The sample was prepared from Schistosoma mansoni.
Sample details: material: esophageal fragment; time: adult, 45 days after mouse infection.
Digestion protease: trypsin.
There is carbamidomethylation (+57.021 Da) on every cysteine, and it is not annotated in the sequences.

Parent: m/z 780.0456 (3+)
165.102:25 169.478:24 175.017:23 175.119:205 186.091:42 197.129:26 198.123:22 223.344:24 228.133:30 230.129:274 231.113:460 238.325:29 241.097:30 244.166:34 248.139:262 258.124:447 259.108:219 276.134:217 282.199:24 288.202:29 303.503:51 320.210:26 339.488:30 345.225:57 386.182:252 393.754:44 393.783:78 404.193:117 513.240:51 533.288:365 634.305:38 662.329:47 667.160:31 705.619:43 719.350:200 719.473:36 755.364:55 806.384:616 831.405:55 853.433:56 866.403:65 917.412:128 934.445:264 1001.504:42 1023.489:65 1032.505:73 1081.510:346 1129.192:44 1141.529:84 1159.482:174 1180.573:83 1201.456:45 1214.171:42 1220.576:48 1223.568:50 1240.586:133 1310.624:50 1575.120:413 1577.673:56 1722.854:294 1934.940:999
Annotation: 175.119 y(1); 288.202 y(2); 345.225 y(3); 533.288 y(5); 662.329 y(6); 719.350 y(7); 806.384 y(8); 934.445 y(9); 1081.510 y(10); 1180.573 y(11); 1722.854 y(16); 1934.940 y(18); 276.134 b(2); 404.193 b(3); 917.412 y(9)-NH3; 1023.489 y(19)-NH3(2+); 258.124 b(2)-H2O; 259.108 b(2)-NH3; 386.182 b(3)-H2O; 1141.529 b(10)-NH3; 1240.586 b(11)-NH3; 248.139 a(2); 513.240 internal PDSGR
Leading candidate: QFQPDSGRIEVFQSGEGMGIR
Estimated confidence: 0.99
Chemical formula: C100H156N30O33S
Calculated mass: 2337.1172 Da
Error: -0.9 ppm
Explained intensity: 67%
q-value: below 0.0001
Observed mass: 2337.115 Da
Stretches of unproven order: Q1-F2, P4-D5, S6-E10, G17-M18